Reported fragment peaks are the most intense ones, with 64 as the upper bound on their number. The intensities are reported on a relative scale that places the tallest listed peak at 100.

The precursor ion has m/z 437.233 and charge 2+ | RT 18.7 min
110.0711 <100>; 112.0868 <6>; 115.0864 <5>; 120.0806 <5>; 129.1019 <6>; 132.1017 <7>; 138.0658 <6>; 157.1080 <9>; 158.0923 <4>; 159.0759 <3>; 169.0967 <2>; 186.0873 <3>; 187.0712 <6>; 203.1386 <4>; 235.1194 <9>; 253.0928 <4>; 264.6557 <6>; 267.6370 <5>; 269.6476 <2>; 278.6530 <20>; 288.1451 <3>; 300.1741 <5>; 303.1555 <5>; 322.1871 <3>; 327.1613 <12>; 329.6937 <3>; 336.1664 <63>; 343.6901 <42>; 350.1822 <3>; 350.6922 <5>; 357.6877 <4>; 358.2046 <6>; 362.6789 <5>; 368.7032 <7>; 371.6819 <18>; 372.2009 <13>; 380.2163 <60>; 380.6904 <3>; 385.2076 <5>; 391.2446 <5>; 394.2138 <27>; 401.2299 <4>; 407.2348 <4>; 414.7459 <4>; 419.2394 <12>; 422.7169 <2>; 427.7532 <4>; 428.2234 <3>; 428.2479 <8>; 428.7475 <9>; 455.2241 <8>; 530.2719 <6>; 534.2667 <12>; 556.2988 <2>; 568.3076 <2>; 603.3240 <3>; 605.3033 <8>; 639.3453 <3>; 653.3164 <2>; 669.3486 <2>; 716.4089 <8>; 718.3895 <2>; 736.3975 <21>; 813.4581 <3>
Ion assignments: 110.0711 (immonium H), 132.1017 (y1), 159.0759 (DA-CO internal), 169.0967 (PA internal), 187.0712 (DA internal), 203.1386 (y2), 235.1194 (b2), 253.0928 (HD internal), 269.6476 (b5-H2O^2), 278.6530 (b5^2), 288.1451 (b3-H2O), 322.1871 (ALH internal), 327.1613 (b6-H2O^2), 336.1664 (b6^2), 362.6789 (b7-H2O^2), 368.7032 (y7^2), 371.6819 (b7^2), 391.2446 (a4), 401.2299 (b4-H2O), 419.2394 (b4), 428.2234 (prec-H2O^2), 455.2241 (y4), 534.2667 (PALHD internal), 556.2988 (b5), 568.3076 (y5), 605.3033 (PALHDA internal), 639.3453 (y6), 653.3164 (b6-H2O), 718.3895 (y7-H2O), 736.3975 (y7)
Best match: HPALHDAL - 99%
Modified residues: none | Theoretical neutral mass: 872.4505 Da | Share of listed intensity explained: 55% | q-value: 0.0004 | Protein match: tRNA:m(4)X modification enzyme TRM13 homolog (TRMT13, Q9NUP7) | Residues: 144-151 | Taxon: Homo sapiens | Observed mass: 872.451 Da | Order not shown by the fragments: none

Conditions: Species: Homo sapiens. The experiment did not involve protease digestion of the sample. Run on Q Exactive, fragmented with HCD.